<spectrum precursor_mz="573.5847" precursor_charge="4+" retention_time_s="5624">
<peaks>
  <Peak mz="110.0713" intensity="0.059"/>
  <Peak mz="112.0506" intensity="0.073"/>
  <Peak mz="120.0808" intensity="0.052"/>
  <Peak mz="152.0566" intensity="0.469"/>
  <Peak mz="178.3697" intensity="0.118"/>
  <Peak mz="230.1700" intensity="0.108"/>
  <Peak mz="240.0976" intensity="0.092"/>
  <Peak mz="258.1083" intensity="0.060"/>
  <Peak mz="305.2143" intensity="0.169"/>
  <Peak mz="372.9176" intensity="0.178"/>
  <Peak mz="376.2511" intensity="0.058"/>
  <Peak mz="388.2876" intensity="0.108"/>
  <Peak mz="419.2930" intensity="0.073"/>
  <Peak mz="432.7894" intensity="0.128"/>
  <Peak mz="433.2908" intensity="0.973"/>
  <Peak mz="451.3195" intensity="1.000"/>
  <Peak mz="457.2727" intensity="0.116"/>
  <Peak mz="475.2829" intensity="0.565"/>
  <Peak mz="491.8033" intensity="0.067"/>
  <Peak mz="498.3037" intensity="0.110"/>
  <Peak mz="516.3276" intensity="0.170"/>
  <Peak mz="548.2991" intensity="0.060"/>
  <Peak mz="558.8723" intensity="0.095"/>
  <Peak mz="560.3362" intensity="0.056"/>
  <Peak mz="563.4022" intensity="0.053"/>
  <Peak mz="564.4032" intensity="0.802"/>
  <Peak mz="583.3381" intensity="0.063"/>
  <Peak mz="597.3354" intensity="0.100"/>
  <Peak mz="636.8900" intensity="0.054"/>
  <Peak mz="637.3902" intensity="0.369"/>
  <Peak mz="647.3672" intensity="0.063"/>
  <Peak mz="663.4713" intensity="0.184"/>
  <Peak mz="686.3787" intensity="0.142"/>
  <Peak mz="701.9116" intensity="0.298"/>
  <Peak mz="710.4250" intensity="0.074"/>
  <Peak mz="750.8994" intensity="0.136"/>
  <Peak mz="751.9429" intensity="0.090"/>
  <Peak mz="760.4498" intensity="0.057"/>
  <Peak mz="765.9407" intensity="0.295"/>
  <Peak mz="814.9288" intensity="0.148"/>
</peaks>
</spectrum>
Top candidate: [TMTpro]-QK[TMTpro]PS[Phospho]LEEQVIK[TMTpro]
Conf.: almost certain
Other contenders: none
Mods: a TMTpro tag on the N-terminus, a TMTpro tag on K2, phosphorylation on S4 and a TMTpro tag on K11 | Calculated monoisotopic mass: 2290.3119 Da | Precursor error: -1.0 ppm | Intensity explained: 61% | Bonds covered: 6 of 10 | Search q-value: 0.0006 | Protein match: Kinectin (Ktn1, Q61595) | Protein's organism: Mus musculus | Neutral mass: 2290.310 Da
Identified fragments: 451.32 y1 +K[TMTpro]; 564.40 y2 +I; 663.47 y3 +V; 433.29 b2²⁺ +[TMTpro]-QK[TMTpro]; 686.38 b6²⁺; 750.90 b7²⁺ +E; 814.93 b8²⁺ +Q; 516.33 b4-H3PO4²⁺; 637.39 b6-H3PO4²⁺; 701.91 b7-H3PO4²⁺; 765.94 b8-H3PO4²⁺; 240.10 int(EQ-H2O); 258.11 int(EQ); 305.21 tag ion

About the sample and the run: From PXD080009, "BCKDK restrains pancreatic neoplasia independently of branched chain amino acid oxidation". Sampled organism(s): Mus musculus. Recorded for this sample: material: pancreas tissue; extract: phosphopeptide enrichment (Fe-NTA). Digestion: trypsin. Spectra were acquired by HCD fragmentation; the instrument was Orbitrap Fusion Lumos.